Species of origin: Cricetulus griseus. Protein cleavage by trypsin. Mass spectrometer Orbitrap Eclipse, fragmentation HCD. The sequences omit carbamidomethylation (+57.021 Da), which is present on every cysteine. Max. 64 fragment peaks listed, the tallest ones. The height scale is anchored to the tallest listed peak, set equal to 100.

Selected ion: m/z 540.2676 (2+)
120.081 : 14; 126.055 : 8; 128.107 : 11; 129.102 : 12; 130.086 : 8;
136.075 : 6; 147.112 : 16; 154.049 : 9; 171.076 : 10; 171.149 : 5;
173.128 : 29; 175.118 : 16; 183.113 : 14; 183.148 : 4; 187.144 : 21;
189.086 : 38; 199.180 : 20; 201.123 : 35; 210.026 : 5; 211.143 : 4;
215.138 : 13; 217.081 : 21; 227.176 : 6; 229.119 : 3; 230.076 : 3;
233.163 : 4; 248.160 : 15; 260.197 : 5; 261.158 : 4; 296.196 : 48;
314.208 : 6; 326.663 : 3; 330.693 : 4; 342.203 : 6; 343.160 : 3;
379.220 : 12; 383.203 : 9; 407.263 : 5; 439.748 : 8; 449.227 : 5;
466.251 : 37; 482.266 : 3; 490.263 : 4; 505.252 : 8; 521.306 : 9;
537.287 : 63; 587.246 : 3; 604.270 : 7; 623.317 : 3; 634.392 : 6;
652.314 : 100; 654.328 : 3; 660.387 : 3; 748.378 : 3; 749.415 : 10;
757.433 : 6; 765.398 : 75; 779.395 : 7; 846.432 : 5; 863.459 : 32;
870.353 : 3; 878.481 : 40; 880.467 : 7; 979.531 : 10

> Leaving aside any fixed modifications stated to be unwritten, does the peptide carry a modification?
No, none.

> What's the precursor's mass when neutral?
By the relation M = (m/z − 1.00728) × 2, M is 1078.521 Da.

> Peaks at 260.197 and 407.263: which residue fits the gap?
Gap 147.066: phenylalanine (F), residue mass 147.068.

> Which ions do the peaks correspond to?
y(1) = 147.112 | y(2) = 260.197 | y(3) = 407.263 | y(4) = 521.306 | y(4)++ = 261.158 | y(5) = 634.392 | y(6) = 749.415 | y(7) = 863.459 | b(2) = 217.081 | y(1)-H2O = 129.102 | y(1)-NH3 = 130.086 | y(7)-NH3 = 846.432 | a(2) = 189.086 | imm. F = 120.081

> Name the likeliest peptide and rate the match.
1. SENDLNFIK (confidence 99%)